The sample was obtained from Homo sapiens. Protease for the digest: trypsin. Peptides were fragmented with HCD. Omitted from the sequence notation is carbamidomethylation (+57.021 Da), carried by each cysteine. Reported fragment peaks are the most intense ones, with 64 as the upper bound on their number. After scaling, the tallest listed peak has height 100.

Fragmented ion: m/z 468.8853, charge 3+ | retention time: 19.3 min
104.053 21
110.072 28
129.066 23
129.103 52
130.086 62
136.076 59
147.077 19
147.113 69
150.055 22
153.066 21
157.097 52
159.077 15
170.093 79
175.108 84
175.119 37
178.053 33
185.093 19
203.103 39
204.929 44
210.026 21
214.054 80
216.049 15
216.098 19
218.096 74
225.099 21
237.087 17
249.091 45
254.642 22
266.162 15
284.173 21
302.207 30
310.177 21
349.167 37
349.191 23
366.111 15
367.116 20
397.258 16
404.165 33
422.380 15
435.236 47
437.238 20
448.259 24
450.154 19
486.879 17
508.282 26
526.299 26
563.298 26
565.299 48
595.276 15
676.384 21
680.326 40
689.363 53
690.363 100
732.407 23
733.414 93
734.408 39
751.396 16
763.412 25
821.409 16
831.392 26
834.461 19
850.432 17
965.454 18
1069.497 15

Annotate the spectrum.
imm. H 110.072
y1-H2O 129.103
y1-NH3 130.086
imm. Y 136.076
y2-NH3^2 147.077
y1 147.113
b2 216.098
y4^2 254.642
y2 310.177
y4 508.282
y5 565.299
y11^2 595.276
y6 680.326
y8 850.432
y9 965.454

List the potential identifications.
1. TNSHDGLDGPTYK - 99%

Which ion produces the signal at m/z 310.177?
The annotation at m/z 310.177 is y2, which stands for the last 2 residues (YK), charge 1+.

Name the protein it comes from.
Proteasome activator complex subunit 3 (PSME3, P61289), residues 73 to 85.